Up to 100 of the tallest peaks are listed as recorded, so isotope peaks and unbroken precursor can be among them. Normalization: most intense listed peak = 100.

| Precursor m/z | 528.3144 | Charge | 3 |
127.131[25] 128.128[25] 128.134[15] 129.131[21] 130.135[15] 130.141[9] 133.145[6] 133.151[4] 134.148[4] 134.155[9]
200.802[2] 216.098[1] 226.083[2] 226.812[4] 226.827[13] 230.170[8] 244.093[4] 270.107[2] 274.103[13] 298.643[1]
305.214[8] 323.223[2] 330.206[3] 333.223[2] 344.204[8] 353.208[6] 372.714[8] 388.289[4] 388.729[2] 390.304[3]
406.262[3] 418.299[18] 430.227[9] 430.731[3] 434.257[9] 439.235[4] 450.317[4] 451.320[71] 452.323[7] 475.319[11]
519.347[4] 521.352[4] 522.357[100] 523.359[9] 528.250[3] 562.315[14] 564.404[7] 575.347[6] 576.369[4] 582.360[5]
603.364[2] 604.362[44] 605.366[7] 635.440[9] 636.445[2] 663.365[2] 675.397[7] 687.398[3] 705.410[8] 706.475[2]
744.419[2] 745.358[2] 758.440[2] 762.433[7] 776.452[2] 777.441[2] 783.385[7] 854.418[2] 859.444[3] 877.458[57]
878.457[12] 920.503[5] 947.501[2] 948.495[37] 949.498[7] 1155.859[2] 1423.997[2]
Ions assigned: 451.32 (y1+), 522.36 (y2+), 635.44 (y3+), 706.48 (y4+), 418.30 (b1+), 475.32 (b2+), 604.36 (b3+), 705.41 (b4+), 762.43 (b5+), 877.46 (b6+), 948.50 (b7+), 687.40 (b4-H2O+), 744.42 (b5-H2O+), 859.44 (b6-H2O+), 390.30 (a1+), 576.37 (a3+), 920.50 (a7+), 244.09 (int. GDA), 274.10 (int. TGD), 305.21 (intact tag), 127.13 (tag reporter), 128.13 (tag reporter), 128.13 (tag reporter), 129.13 (tag reporter), 130.14 (tag reporter), 130.14 (tag reporter), 133.15 (tag reporter), 133.15 (tag reporter), 134.15 (tag reporter), 134.16 (tag reporter), 452.32 (y1+ isotope), 523.36 (y2+ isotope), 605.37 (b3+ isotope), 636.45 (y3+ isotope), 878.46 (b6+ isotope), 949.50 (b7+ isotope)
Best hit: (+304.21)-LGETGDAIAK(+304.21)
Reliability: 99%
Chemical formula: C57[13C]14H121N13[15N]4O22
Calculated mass: 1581.9223 Da
Error: -0.6 ppm
Matched intensity: 77%
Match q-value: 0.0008
Measured neutral mass: 1581.921 Da

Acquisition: Proteins were digested with trypsin. The mass spectrometer was Orbitrap Fusion Lumos.